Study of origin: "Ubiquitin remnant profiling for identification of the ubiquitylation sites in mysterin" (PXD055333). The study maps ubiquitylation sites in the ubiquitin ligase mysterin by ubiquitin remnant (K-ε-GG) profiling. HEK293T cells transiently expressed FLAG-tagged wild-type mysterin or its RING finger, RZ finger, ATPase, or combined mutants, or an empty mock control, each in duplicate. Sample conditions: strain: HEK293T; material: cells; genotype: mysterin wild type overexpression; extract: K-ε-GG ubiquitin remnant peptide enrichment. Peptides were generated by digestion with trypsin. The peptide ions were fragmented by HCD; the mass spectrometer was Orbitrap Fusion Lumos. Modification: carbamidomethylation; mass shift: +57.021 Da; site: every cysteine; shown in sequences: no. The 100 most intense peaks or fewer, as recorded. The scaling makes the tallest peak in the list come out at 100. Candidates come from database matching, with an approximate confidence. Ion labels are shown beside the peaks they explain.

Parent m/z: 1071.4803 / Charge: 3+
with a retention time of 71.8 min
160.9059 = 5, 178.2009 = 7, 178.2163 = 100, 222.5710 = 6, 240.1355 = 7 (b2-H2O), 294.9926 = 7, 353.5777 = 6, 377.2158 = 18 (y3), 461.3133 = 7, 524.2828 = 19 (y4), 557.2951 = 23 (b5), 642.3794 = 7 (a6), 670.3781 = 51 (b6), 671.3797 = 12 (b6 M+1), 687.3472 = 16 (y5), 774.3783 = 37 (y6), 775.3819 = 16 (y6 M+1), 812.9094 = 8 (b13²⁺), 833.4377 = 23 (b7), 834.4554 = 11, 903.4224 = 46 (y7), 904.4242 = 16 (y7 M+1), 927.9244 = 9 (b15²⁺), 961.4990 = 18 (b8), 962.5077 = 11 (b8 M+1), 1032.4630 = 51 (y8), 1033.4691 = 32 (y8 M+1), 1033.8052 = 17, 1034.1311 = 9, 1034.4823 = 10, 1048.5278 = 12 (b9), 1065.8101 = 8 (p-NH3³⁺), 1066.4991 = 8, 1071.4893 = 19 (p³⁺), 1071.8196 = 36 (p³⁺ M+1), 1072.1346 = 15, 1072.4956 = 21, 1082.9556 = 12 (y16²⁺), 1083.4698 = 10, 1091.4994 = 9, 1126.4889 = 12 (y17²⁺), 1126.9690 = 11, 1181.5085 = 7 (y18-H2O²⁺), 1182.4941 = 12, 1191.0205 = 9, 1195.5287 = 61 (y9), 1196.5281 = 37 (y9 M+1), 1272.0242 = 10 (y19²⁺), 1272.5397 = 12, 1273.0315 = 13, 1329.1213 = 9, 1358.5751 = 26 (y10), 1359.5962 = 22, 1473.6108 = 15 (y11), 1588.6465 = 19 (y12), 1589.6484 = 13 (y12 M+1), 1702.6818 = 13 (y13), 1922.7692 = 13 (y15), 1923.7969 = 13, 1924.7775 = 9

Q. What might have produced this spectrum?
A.
1) KEDALLYQSK(+114.04)GYNDDYYEESYFTTR	very high, 99%

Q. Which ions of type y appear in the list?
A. y3, y4, y5, y6, y7, y8, y9, y10, y11, y12, y13, y15, y16, y17 and y19.

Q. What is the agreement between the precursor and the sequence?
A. The m/z calculates to 1071.4825, so the error is -2.1 ppm.